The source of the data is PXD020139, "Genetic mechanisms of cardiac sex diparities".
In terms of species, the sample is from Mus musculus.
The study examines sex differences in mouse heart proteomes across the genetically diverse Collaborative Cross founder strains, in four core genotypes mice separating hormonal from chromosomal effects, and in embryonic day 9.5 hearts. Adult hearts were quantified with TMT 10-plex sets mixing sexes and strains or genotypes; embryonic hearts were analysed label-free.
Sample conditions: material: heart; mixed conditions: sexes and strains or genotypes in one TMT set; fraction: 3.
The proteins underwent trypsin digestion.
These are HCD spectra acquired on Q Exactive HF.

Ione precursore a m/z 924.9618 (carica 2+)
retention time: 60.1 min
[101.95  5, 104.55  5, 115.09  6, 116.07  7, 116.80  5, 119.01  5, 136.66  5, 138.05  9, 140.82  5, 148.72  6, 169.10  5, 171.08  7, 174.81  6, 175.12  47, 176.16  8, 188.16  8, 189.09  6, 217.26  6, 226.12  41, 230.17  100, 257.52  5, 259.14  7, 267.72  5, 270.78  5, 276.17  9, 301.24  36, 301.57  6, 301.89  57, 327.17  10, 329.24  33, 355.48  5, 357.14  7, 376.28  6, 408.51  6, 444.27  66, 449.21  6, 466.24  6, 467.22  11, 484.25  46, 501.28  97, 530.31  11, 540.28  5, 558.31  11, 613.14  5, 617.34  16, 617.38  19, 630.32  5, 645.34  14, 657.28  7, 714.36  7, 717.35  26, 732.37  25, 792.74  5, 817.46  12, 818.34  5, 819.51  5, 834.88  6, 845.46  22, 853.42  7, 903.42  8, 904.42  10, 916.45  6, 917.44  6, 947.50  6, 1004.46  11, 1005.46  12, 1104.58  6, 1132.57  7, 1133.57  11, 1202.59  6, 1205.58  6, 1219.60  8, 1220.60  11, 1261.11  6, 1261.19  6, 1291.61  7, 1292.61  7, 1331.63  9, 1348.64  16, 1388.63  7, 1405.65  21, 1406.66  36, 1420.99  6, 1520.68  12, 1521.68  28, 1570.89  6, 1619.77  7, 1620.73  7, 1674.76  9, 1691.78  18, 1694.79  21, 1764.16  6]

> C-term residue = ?
That is arginine (R).

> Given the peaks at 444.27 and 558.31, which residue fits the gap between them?
The step is 114.04; asparagine (N) has residue mass 114.04 and matches it.

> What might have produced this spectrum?
[+229.1629]-VDNSSLTGESEPQTR, probability 0.99

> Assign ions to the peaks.
230.17 = whole tag; 501.28 = y4; 444.27 = b2; 175.12 = y1; 484.25 = y4-NH3; 226.12 = internal-PQ; 301.24 = a1; 1406.66 = y13 isotope; 329.24 = b1; 717.35 = y6; 732.37 = b5; 845.46 = b6; 1405.65 = y13; 1348.64 = b11; 617.34 = a4; 645.34 = b4; 1520.68 = y14; 817.46 = a6; 1005.46 = y9 isotope; 530.31 = a3; 558.31 = b3; 1004.46 = y9; 1220.60 = b10 isotope; 327.17 = internal-PQT; 276.17 = y2; 1219.60 = b10; 903.42 = y8; 714.36 = b5-H2O; 259.14 = y2-NH3; 1292.61 = y12 isotope; 1291.61 = y12; 1132.57 = b9; 1388.63 = y13-NH3; 1104.58 = a9; 916.45 = precursor-NH3++; 630.32 = y5

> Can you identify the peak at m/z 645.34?
Peak m/z 645.34 -> b4: the first 4 residues (VDNS), charge 1+.

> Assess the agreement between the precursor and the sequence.
The mass error is +1.4 ppm, as the calculated m/z is 924.9605.